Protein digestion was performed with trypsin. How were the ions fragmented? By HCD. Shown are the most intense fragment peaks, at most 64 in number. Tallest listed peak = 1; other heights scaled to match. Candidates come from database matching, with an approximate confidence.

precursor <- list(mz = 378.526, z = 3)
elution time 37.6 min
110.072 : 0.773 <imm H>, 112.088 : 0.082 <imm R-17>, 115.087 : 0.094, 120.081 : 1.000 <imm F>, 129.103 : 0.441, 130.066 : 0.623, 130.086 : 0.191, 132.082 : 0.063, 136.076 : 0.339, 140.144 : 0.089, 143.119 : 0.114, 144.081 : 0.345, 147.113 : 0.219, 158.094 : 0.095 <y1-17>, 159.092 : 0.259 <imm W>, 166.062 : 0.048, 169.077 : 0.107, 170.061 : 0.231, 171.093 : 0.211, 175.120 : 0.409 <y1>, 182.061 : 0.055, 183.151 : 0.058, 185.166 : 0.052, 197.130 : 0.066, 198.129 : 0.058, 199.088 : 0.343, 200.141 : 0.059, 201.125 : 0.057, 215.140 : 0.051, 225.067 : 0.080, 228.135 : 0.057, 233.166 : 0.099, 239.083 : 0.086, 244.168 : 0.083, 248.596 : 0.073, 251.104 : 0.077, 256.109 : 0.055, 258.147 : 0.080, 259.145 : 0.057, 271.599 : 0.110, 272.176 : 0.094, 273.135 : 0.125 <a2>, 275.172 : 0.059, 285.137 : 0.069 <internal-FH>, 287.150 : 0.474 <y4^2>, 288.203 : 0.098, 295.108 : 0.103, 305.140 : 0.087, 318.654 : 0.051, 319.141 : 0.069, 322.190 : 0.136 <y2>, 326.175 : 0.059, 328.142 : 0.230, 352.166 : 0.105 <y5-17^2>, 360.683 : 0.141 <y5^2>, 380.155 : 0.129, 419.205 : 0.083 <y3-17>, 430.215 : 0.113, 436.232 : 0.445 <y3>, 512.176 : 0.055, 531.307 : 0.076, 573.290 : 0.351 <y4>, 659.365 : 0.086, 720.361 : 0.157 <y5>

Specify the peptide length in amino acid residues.
It contains 8 residues.

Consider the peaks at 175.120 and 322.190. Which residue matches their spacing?
Measured gap 147.070 versus residue mass 147.068: a match to phenylalanine (F).

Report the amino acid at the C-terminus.
R (arginine).

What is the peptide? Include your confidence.
#1 NWLFHNFR [98%]

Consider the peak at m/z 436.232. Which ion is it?
It is y3 at m/z 436.232: the last 3 residues (NFR), charge 1+.